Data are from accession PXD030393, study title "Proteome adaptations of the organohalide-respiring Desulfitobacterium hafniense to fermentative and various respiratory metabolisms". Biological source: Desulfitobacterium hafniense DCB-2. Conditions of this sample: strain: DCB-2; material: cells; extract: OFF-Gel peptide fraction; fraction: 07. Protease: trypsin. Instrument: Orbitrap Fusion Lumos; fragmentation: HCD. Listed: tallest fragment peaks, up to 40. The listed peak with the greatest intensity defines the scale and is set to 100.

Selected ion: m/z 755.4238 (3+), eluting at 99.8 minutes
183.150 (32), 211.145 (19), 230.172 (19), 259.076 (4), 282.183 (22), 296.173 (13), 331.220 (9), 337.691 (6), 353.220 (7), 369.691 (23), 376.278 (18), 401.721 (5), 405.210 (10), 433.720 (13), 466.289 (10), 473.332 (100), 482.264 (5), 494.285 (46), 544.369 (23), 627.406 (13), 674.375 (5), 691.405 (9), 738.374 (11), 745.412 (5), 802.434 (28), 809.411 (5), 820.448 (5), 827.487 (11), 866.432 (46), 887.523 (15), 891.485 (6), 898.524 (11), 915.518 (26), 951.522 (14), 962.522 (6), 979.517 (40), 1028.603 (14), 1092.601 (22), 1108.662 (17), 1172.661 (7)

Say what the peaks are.
376.278 y1; 473.332 y2; 544.369 y3; 691.405 y4; 820.448 y5; 891.485 y6; 962.522 y7; 1172.661 y9; 331.220 b1; 494.285 b2; 738.374 b4; 809.411 b5; 866.432 b6; 979.517 b7; 1092.601 b8; 627.406 y4-CH4SO; 674.375 y4-NH3; 337.691 y4-NH3++; 802.434 y5-H2O; 401.721 y5-H2O++; 827.487 y6-CH4SO; 898.524 y7-CH4SO; 1108.662 y9-CH4SO; 745.412 b5-CH4SO; 915.518 b7-CH4SO; 1028.603 b8-CH4SO; 466.289 a2; 951.522 a7; 183.150 int IP-CO; 211.145 int IP; 282.183 int PIA; 353.220 int PIAA; 482.264 int PIAAE; 230.172 intact tag

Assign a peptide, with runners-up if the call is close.
(+229.16)-TYPM(+15.99)AGLIPIAAEM(+15.99)APK(+229.16)
Estimated confidence: 0.99
Could also be: nothing close

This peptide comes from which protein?
Cobyrinate a,c-diamide synthase (cbiA, Q24Q43), residues 382 to 398.

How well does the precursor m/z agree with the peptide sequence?
The m/z calculates to 755.4193, so the error is +5.9 ppm.